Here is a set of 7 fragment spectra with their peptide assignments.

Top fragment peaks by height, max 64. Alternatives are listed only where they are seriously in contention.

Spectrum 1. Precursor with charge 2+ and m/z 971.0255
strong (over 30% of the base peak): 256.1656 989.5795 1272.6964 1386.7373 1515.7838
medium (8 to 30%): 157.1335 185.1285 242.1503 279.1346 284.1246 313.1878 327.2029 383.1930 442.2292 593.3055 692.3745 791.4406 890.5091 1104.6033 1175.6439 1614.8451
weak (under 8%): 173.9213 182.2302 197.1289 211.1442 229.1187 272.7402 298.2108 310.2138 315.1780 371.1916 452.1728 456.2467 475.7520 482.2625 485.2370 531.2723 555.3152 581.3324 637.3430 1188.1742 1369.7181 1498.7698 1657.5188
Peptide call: AIAAVENPADVVVVSARPY - 0.99
Formula: C87H141N23O27; Backbone bonds with an ion: 14 of 18; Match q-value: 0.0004; Taxon: Caenorhabditis elegans; Specificity: one end was not made by the enzyme
Assigned peaks: y12 1272.6964 | y14 1515.7838 | b3 256.1656 | y9 989.5795 | y13 1386.7373 | b2 185.1285 | b4 327.2029 | y6 692.3745 | y7 791.4406 | y5 593.3055 | y8 890.5091 | a2 157.1335 | y15 1614.8451 | int(AAV) 242.1503 | y10 1104.6033 | y2 279.1346 | int(PAD) 284.1246 | y11 1175.6439 | int(PADV) 383.1930 | int(AAVE) 371.1916 | y13-NH3 1369.7181 | int(PADVVV) 581.3324 | b6 555.3152 | int(SAR) 315.1780 | int(PADVV) 482.2625 | int(VE) 229.1187 | int(VVV) 298.2108

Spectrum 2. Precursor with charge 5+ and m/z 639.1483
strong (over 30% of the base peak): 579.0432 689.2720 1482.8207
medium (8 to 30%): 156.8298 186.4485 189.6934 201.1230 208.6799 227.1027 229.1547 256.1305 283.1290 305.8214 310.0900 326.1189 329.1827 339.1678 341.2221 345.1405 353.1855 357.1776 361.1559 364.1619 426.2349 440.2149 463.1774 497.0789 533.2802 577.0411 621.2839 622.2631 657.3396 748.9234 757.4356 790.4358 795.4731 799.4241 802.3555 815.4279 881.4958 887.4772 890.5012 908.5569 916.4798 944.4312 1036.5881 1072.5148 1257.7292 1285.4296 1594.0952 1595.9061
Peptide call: TNKKDLDTIKVPELPSVAAVKAAIPEHC[+57.0215]F - 0.90
Formula: C143H235N37O43S; Backbone bonds with an ion: 11 of 28; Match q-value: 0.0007; Taxon: Caenorhabditis elegans; Specificity: one end was not made by the enzyme
Assigned peaks: y5 689.2720 | b13 1482.8207 | y3 463.1774 | b14 1595.9061 | y12²⁺ 657.3396 | int(PE) 227.1027 | y8 944.4312 | int(PSVAA) 426.2349 | b16²⁺ 890.5012 | b8 916.4798 | y2 326.1189 | b7 815.4279 | b16-H2O²⁺ 881.4958 | y5²⁺ 345.1405 | y6 802.3555 | int(VAAV) 341.2221 | int(PEH) 364.1619 | int(SVAA) 329.1827

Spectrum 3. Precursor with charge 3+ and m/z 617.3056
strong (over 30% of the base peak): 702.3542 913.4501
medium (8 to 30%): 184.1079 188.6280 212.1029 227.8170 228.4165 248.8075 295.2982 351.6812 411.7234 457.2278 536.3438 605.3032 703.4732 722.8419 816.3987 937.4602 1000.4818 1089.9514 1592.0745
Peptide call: KKNNNNHSPNPSGTGQR - 0.90
Formula: C73H120N30O27; Backbone bonds with an ion: 5 of 16; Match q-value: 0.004; Taxon: Caenorhabditis elegans; Specificity: one end was not made by the enzyme
Assigned peaks: y7 702.3542 | y9 913.4501 | int(PN) 212.1029 | y7²⁺ 351.6812 | y8 816.3987 | y10 1000.4818 | y6 605.3032 | y9²⁺ 457.2278 | b8 937.4602 | int(PN-CO) 184.1079

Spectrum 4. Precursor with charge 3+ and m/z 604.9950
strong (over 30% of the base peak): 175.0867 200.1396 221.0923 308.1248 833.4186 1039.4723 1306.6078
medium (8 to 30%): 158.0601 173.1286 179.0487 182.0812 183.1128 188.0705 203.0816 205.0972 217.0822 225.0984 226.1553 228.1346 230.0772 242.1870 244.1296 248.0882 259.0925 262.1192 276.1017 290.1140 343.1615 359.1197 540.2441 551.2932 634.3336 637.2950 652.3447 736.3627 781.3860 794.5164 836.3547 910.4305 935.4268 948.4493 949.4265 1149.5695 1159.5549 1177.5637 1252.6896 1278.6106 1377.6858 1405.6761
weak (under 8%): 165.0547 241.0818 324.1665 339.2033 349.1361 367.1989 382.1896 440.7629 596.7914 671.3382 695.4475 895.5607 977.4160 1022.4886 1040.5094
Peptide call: LKDNEAPKLKDIVTDN - 0.90
Formula: C78H133N21O28; Backbone bonds with an ion: 5 of 15; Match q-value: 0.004; Taxon: Caenorhabditis elegans; Specificity: one end was not made by the enzyme
Assigned peaks: y2 248.0882 | b11 1252.6896 | b2 242.1870 | y2-H2O 230.0772 | b3-H2O 339.2033 | b6 671.3382 | y3 349.1361

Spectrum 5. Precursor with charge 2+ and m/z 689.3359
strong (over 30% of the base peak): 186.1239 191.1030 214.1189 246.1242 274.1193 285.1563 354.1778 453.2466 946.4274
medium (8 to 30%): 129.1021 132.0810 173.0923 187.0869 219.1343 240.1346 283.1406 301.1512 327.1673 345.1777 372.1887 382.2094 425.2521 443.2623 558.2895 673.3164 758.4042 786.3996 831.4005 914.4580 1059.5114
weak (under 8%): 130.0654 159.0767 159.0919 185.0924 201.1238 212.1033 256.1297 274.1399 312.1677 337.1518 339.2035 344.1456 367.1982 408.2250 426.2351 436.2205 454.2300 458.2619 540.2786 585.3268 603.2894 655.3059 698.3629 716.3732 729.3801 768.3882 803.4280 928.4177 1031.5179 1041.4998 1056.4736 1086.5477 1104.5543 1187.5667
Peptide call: SWGGSKLDDIQTA - 0.99
Formula: C59H92N16O22; Backbone bonds with an ion: 7 of 12; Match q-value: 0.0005; Taxon: Caenorhabditis elegans; Specificity: one end was not made by the enzyme
Assigned peaks: a2 246.1242 | b9 946.4274 | y2 191.1030 | b2 274.1193 | b10 1059.5114 | y3-H2O 301.1512 | b8 831.4005 | y2-H2O 173.0923 | b7 716.3732 | a10 1031.5179 | int(LDD) 344.1456 | y11 1104.5543 | b11 1187.5667 | Imm-W 159.0919 | b6 603.2894 | b10-H2O 1041.4998 | y11-H2O 1086.5477 | b9-H2O 928.4177 | b7-H2O 698.3629

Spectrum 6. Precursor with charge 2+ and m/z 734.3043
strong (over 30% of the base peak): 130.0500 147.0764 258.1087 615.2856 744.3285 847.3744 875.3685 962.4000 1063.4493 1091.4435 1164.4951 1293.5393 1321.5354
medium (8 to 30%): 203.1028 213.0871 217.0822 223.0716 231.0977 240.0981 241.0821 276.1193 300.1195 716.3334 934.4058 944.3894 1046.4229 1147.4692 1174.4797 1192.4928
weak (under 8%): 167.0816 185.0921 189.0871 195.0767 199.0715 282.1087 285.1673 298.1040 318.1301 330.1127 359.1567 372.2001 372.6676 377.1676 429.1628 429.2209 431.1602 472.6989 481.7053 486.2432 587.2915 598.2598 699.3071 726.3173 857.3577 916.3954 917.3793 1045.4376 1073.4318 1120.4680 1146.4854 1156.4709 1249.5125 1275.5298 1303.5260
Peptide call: RQSGGEEMSETEQ - 0.99
Formula: C55H90N18O27S; Backbone bonds with an ion: 11 of 12; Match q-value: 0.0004; Taxon: Caenorhabditis elegans; Specificity: one end was not made by the enzyme
Assigned peaks: b7 744.3285 | b10 1091.4435 | b8 875.3685 | y1 147.0764 | a10 1063.4493 | y2-H2O 258.1087 | a12 1293.5393 | y1-NH3 130.0500 | b9 962.4000 | b12 1321.5354 | a11 1164.4951 | a8 847.3744 | b6 615.2856 | b11-H2O 1174.4797 | b11 1192.4928 | a9 934.4058 | b9-H2O 944.3894 | int(SET-H2O) 300.1195 | a7 716.3334 | int(ET) 231.0977 | int(ET-H2O) 213.0871 | int(ET-CO) 203.1028 | y2 276.1193 | int(SE) 217.0822 | y3-H2O 359.1567 | b10-H2O 1073.4318 | a6 587.2915 | y3 377.1676 | b2 285.1673 | b5 486.2432 | b9²⁺ 481.7053 | b9-H2O²⁺ 472.6989 | int(SET) 318.1301 | b8-H2O 857.3577 | b3 372.2001 | int(SE-H2O) 199.0715 | b12-H2O 1303.5260 | b4 429.2209 | b6-NH3 598.2598 | int(SE-CO) 189.0871 | b7-H2O 726.3173 | b7²⁺ 372.6676

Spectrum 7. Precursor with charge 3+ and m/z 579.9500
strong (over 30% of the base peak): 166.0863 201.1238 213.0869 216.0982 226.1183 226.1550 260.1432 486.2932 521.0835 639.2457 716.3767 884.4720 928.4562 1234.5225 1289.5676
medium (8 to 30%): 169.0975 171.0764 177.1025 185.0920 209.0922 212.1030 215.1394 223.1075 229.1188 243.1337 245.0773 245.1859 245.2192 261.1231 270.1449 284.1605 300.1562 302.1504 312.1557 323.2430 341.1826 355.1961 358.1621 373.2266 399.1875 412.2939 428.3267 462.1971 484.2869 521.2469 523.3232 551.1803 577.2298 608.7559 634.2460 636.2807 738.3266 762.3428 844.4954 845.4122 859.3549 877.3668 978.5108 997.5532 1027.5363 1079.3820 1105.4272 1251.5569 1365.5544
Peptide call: DKW[+31.9898]DGKDLEDMKIL - 0.90
Formula: C75H120N18O27S; Backbone bonds with an ion: 8 of 13; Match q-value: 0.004; Taxon: Caenorhabditis elegans
Assigned peaks: b10 1234.5225 | b2-H2O 226.1183 | y2 245.1859 | b4 577.2298 | b5 634.2460 | b7 877.3668 | b6 762.3428 | b3 462.1971 | b11 1365.5544 | b10-H2O²⁺ 608.7559 | b12-H2O²⁺ 738.3266 | b7-H2O 859.3549

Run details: Biological source: Caenorhabditis elegans. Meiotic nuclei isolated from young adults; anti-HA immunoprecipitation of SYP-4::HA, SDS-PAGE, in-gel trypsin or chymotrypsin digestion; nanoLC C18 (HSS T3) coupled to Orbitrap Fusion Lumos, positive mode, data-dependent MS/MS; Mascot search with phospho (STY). Digested with chymotrypsin.